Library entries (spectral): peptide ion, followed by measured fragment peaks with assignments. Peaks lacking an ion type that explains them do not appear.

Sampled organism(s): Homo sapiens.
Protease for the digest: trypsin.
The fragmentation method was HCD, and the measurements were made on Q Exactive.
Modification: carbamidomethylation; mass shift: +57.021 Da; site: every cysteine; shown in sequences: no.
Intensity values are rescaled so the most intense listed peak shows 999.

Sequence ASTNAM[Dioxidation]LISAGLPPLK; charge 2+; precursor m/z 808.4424
pic 129.103 / 55 = y(1)-H2O
pic 130.087 / 21 = y(1)-NH3
pic 143.118 / 87 = int GL-CO
pic 147.113 / 70 = y(1)
pic 159.077 / 49 = b(2)
pic 171.113 / 39 = int GL
pic 183.150 / 57 = int LP-CO
pic 186.088 / 52 = int NA
pic 211.145 / 37 = int LP
pic 216.099 / 85 = int TN
pic 235.075 / 51 = int AM[Dioxidation]
pic 242.114 / 46 = b(3)-H2O
pic 260.198 / 41 = y(2)
pic 269.126 / 18 = int TNA-H2O
pic 277.123 / 30 = int M[Dioxidation]L
pic 287.136 / 20 = int TNA
pic 308.197 / 67 = int LPP
pic 349.120 / 46 = int NAM[Dioxidation]
pic 357.250 / 131 = y(3)
pic 428.177 / 41 = b(5)-NH3
pic 436.291 / 64 = y(4)-H2O
pic 445.207 / 37 = b(5)
pic 454.303 / 999 = y(4)
pic 624.410 / 52 = y(6)
pic 695.446 / 50 = y(7)
pic 782.477 / 161 = y(8)
pic 895.565 / 104 = y(9)
pic 1008.648 / 45 = y(10)
pic 1171.679 / 54 = y(11)
How sure: 90%